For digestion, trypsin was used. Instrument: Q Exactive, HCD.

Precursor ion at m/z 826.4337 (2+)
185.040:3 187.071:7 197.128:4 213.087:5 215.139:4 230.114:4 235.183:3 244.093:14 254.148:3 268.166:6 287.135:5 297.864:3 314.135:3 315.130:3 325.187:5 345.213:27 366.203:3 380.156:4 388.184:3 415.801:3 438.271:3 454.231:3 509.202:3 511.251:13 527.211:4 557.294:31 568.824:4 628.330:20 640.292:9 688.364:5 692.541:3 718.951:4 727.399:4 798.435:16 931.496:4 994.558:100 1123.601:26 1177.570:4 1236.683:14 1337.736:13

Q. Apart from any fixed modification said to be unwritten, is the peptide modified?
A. Nope.

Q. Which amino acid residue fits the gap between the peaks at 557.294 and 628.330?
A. The residue mass of alanine (A) is 71.037, which matches the gap of 71.036.

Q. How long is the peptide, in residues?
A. Peptide length = 17 residues.

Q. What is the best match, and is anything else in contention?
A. GEGATLEPVAVAPDPTK
Assignment confidence: 0.99
Alternatives: none in contention

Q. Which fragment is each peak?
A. 994.558: y10 | 557.294: y5 | 345.213: y3 | 1123.601: y11 | 628.330: y6 | 798.435: y8 | 1236.683: y12 | 244.093: b3 | 1337.736: y13 | 511.251: b6-H2O | 640.292: b7-H2O | 187.071: b2 | 268.166: int(PVA) | 287.135: a4 | 213.087: int(PD) | 215.139: int(TL) | 727.399: y7 | 197.128: int(PV) | 230.114: int(GAT) | 438.271: int(PVAVA) | 314.135: int(DPT) | 315.130: b4